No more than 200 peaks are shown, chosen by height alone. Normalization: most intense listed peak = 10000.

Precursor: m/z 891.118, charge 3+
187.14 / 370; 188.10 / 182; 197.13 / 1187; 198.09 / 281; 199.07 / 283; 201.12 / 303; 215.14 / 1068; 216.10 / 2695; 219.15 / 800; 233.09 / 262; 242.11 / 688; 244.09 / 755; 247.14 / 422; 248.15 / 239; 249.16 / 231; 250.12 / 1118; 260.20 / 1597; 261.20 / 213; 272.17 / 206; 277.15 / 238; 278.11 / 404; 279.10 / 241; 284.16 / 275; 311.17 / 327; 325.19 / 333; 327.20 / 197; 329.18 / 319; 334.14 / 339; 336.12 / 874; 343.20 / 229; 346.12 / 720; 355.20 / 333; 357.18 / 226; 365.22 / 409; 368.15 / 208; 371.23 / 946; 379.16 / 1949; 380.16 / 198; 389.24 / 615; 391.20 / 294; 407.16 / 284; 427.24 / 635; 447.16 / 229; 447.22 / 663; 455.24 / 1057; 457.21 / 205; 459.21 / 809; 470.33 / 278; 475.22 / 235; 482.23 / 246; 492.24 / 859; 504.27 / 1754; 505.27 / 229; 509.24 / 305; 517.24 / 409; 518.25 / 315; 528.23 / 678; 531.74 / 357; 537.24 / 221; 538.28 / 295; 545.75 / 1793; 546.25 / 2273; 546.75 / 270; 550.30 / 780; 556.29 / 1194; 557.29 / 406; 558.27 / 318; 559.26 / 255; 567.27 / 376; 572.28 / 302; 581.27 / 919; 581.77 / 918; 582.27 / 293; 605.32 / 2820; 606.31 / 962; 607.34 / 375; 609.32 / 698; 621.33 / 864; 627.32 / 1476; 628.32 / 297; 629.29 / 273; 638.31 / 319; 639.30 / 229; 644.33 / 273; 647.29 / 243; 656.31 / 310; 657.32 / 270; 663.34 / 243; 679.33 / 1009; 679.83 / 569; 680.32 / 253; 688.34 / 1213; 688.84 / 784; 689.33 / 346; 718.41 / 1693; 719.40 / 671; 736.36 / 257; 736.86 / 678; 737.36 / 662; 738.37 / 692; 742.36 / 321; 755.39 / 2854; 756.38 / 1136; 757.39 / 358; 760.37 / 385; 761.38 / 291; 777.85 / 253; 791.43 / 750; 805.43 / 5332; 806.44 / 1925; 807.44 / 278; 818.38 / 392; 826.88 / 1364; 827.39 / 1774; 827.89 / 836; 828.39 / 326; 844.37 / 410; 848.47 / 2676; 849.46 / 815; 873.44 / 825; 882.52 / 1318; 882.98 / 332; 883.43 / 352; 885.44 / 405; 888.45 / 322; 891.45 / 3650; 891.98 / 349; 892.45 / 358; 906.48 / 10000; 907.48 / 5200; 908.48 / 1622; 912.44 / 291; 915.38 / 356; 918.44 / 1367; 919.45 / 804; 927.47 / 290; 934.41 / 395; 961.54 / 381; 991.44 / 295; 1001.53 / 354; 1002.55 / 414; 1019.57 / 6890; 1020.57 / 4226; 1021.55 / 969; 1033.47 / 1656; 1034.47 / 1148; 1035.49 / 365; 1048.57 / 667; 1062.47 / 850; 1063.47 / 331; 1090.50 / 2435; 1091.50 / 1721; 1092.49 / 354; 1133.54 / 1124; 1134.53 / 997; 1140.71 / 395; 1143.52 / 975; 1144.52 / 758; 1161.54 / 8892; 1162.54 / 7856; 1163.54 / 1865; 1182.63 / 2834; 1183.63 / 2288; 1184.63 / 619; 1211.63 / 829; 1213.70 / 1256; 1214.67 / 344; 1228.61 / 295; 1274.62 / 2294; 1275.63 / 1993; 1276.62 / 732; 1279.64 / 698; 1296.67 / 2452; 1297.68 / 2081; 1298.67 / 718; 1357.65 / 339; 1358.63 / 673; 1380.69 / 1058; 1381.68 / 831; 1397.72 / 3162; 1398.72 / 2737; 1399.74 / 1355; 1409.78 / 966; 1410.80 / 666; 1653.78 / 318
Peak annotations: {"260.20": "y2", "389.24": "y3", "504.27": "y4", "605.32": "y5", "718.41": "y6", "805.43": "y7", "906.48": "y8", "1019.57": "y9", "1182.63": "y10", "1296.67": "y11", "1397.72": "y12", "791.43": "y14^2", "247.14": "b2", "455.24": "b4", "556.29": "b5", "627.32": "b6", "755.39": "b7", "918.44": "b8", "1033.47": "b9", "517.24": "b9^2", "1090.50": "b10", "545.75": "b10^2", "1161.54": "b11", "581.27": "b11^2", "1274.62": "b12", "688.34": "b13^2", "826.88": "b15^2", "883.43": "b16^2", "371.23": "y3-H2O", "888.45": "y8-H2O", "1002.55": "y9-NH3", "1279.64": "y11-NH3", "1380.69": "y12-NH3", "538.28": "b5-H2O", "609.32": "b6-H2O", "738.37": "b7-NH3", "537.24": "b10-NH3^2", "1143.52": "b11-H2O", "1357.65": "b13-H2O", "1358.63": "b13-NH3", "679.33": "b13-H2O^2", "736.36": "b14-H2O^2", "736.86": "b14-NH3^2", "818.38": "b15-NH3^2", "1133.54": "b21-NH3^2", "219.15": "a2", "885.44": "parent-NH3^3", "187.14": "int(IT-CO)", "188.10": "int(TN-CO)", "197.13": "int(IT-H2O)", "198.09": "int(TN-H2O)", "201.12": "int(SL)", "215.14": "int(IT)", "216.10": "int(TN)", "244.09": "int(DGA)", "249.16": "int(YL-CO)", "250.12": "int(NY-CO)", "277.15": "int(YL)", "278.11": "int(NY)", "279.10": "int(YD)", "311.17": "int(ITN-H2O)", "329.18": "int(ITN)", "336.12": "int(YDG)", "343.20": "int(GAIT)", "346.12": "int(TDE)", "357.18": "int(DGAI)", "379.16": "int(TNY)", "391.20": "int(NYL)", "407.16": "int(QYD)", "459.21": "int(LTDE)", "492.24": "int(ITNY)", "261.20": "y2+i", "505.27": "y4+i", "546.25": "b10^2+i", "546.75": "b10^2+2i", "557.29": "b5+i", "581.77": "b11^2+i", "582.27": "b11^2+2i", "606.31": "y5+i", "628.32": "b6+i", "679.83": "b13-H2O^2+i", "680.32": "b13-H2O^2+2i", "688.84": "b13^2+i", "719.40": "y6+i", "737.36": "b14-NH3^2+i", "756.38": "b7+i", "757.39": "b7+2i", "806.44": "y7+i", "807.44": "y7+2i", "907.48": "y8+i", "908.48": "y8+2i", "919.45": "b8+i", "1020.57": "y9+i", "1034.47": "b9+i", "1091.50": "b10+i", "1144.52": "b11-H2O+i", "1162.54": "b11+i", "1163.54": "b11+2i", "1183.63": "y10+i", "1184.63": "y10+2i", "1275.63": "b12+i", "1276.62": "b12+2i", "1297.68": "y11+i", "1398.72": "y12+i", "1399.74": "y12+2i"}
Likeliest peptide: VFAHTAQYDGAITNYLTSLTDELK, probability 99%
Matched intensity: 78%
Bond coverage: 20 of 23
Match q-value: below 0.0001

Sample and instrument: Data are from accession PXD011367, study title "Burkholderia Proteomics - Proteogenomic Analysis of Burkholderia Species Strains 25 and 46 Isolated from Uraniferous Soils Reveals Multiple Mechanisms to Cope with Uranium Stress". organism=Burkholderia sp. H5.7(2011). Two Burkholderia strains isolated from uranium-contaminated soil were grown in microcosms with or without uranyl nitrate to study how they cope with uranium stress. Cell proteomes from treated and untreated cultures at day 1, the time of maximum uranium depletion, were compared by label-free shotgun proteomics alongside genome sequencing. Sample conditions: strain: SRS-46; genome: SAMN08567954; material: cells; treatment: untreated (no uranium); dose: 0 µM uranium; time: 1 day; medium: 4 M medium with 0.04% yeast extract. Proteins were subjected to digestion with trypsin. The measurements were made on Q Exactive.